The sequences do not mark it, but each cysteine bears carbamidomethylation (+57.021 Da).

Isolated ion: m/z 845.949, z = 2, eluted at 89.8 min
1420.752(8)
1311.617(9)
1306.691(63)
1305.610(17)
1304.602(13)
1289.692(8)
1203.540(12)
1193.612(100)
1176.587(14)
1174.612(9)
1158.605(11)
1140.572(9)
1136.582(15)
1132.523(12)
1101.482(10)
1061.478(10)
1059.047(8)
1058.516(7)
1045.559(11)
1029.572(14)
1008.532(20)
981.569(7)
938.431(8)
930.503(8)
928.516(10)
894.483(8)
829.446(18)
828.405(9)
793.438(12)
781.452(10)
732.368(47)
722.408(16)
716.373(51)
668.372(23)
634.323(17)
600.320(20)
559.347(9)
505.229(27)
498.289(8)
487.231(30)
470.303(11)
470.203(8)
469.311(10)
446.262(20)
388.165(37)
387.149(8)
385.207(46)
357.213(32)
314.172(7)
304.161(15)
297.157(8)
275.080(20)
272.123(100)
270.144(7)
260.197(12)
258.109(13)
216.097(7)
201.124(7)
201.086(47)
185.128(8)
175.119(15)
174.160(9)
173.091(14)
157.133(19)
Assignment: AEAILGQNTAYLGELK [99%]
Modified residues: none; Theoretical neutral mass: 1689.8938 Da; Share of listed intensity explained: 49%; Bond coverage: 12 of 15; Organism: Cricetulus griseus; Order not shown by the fragments: A1-E2, G13-E14, L15-K16
Labelled peaks: 260.197 y2; 446.262 y4; 559.347 y5; 722.408 y6; 793.438 y7; 894.483 y8; 1008.532 y9; 1136.582 y10; 1193.612 y11; 1306.691 y12; 201.086 b2; 272.123 b3; 385.207 b4; 498.289 b5; 1176.587 y11-NH3; 1289.692 y12-NH3; 173.091 a2; 357.213 a4; 157.133 int(AI-CO); 185.128 int(AI); 216.097 int(NT); 314.172 int(EAI)

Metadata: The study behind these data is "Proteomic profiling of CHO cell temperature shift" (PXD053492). Sample origin: Cricetulus griseus. The sample: strain: CHO-K1 (monoclonal antibody producing); material: cells; medium: SFM-II; treatment: temperature shift to 31 °C. Cleavage enzyme: trypsin. Precursors were fragmented using HCD; instrument: Orbitrap Eclipse.